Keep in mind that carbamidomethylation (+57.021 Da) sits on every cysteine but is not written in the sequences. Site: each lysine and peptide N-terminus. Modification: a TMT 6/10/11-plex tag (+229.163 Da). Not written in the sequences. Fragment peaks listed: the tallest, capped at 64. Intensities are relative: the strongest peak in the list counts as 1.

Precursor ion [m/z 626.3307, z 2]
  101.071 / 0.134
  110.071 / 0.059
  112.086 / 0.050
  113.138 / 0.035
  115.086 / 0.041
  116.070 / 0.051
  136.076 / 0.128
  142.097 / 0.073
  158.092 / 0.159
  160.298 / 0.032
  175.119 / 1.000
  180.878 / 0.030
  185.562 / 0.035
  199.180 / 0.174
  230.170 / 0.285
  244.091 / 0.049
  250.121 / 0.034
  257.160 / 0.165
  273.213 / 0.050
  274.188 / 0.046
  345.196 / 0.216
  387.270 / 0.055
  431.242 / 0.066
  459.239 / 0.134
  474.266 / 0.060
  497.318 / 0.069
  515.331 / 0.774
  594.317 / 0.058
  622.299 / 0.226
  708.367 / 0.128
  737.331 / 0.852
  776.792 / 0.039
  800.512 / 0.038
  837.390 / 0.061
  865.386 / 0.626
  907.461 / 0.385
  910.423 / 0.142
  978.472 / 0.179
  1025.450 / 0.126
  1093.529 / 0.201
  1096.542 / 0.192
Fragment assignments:
175.12 → y(1)
274.19 → y(2)
387.27 → y(3)
515.33 → y(4)
907.46 → y(7)
345.20 → b(1)
459.24 → b(2)
622.30 → b(3)
737.33 → b(4)
865.39 → b(5)
978.47 → b(6)
158.09 → y(1)-NH3
257.16 → y(2)-NH3
497.32 → y(4)-H2O
431.24 → a(2)
837.39 → a(5)
244.09 → int DQ
101.07 → imm. Q
112.09 → imm. R-NH3
136.08 → imm. Y
230.17 → cleaved tag
Matches:
- DNYDQLVR: 0.99
PTMs: only the fixed ones
Calculated monoisotopic mass: 1250.6458 Da
Matched intensity: 78%
Backbone bonds with an ion: 7 of 7
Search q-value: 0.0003
Neutral mass: 1250.647 Da

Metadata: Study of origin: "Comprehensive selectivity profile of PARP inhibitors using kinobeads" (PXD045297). The sample was sourced from Homo sapiens. Conditions of this sample: material: lysate mix of HEK293, K-562, HepG2 cells and placenta; method: kinobeads pull-down, TMT labelled. Proteins were proteolysed with trypsin.